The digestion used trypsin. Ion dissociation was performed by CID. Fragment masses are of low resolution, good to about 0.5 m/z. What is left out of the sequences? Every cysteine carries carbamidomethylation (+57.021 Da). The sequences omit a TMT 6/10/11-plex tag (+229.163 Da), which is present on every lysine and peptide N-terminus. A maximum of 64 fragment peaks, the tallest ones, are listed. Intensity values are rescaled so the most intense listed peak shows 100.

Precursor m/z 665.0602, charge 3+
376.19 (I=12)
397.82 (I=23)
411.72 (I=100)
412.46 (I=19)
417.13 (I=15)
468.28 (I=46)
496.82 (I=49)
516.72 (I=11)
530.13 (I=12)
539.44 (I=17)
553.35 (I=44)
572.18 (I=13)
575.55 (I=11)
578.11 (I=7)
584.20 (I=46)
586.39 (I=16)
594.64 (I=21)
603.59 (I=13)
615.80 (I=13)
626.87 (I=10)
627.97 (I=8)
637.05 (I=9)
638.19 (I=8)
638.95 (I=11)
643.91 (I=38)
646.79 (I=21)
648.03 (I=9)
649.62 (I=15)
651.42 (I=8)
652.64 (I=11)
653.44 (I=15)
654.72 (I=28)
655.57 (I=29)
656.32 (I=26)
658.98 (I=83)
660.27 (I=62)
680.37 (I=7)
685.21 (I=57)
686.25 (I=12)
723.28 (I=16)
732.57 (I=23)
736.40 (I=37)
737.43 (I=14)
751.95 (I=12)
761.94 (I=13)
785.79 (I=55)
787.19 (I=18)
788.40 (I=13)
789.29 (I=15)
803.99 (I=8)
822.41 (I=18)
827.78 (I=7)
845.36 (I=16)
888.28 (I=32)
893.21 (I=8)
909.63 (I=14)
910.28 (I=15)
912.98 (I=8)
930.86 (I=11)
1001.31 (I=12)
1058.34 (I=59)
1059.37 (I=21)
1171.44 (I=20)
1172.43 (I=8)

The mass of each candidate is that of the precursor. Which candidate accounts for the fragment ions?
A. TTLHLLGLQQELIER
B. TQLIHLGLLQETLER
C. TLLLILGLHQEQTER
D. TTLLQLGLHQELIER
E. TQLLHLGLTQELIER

E; TQLLHLGLTQELIER.

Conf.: almost certain
Peak labels: b5^2 411.72, y3 417.13, b6^2 468.28, b7^2 496.82, y4 530.13, b8^2 553.35, b3 572.18, y10^2 586.39, b9-H2O^2 594.64, b9^2 603.59, y11^2 654.72, b4 685.21, b4 isotope 686.25, b11-H2O^2 723.28, y6 787.19, b12^2 789.29, b5 822.41, b13^2 845.36, y7 888.28, b14^2 910.28, y8 1001.31, y9 1058.34, y9 isotope 1059.37, y10 1171.44, y10 isotope 1172.43